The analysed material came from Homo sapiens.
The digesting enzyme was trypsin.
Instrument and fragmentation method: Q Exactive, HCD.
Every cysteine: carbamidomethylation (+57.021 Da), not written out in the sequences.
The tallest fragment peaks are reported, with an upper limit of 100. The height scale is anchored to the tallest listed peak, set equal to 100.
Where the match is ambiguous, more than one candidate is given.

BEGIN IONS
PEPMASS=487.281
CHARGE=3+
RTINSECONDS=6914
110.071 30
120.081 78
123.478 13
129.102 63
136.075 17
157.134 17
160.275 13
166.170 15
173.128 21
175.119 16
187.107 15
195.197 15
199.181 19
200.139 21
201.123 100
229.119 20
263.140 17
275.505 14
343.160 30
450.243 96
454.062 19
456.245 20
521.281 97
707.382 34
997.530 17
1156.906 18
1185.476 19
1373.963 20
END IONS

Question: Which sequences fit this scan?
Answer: DLNIVVVSVAGAFR (confidence 0.99)

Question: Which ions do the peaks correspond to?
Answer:
immonium F 120.081
y1 175.119
int(VS) 187.107
a2 201.123
b2 229.119
b3 343.160
y4 450.243
b4 456.245
y5 521.281
y7 707.382

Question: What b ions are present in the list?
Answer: b2, b3 and b4.

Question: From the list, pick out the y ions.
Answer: y1, y4, y5 and y7.